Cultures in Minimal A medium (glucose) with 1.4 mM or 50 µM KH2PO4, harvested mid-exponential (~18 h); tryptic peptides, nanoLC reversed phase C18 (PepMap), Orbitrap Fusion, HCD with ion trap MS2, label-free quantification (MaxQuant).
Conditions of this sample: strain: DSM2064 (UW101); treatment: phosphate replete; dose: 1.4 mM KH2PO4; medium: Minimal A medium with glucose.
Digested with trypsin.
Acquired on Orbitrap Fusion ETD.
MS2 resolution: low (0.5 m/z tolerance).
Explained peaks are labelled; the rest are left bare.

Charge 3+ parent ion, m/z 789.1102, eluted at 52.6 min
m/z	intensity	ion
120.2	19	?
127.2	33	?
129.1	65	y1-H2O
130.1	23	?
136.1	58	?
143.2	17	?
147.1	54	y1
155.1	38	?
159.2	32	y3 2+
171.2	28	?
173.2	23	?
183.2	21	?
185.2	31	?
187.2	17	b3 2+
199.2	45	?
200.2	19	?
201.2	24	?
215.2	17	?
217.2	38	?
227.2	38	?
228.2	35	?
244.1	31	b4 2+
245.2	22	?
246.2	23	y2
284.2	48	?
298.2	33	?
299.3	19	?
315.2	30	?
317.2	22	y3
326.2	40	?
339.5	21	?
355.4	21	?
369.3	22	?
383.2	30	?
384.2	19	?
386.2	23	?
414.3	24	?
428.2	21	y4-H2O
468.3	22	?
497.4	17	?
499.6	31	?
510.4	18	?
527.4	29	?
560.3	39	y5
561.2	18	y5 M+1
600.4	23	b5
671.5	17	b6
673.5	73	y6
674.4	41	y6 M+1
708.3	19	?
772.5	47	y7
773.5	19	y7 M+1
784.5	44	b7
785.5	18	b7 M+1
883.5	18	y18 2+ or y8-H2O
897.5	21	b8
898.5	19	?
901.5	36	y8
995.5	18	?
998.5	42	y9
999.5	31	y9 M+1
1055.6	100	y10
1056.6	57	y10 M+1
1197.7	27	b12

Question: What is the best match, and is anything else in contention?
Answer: MKLNIALLAGDGIGPEVINEAVK [near certain, 99%]

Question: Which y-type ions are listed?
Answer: y1, y2, y3, y5, y6, y7, y8, y9 and y10.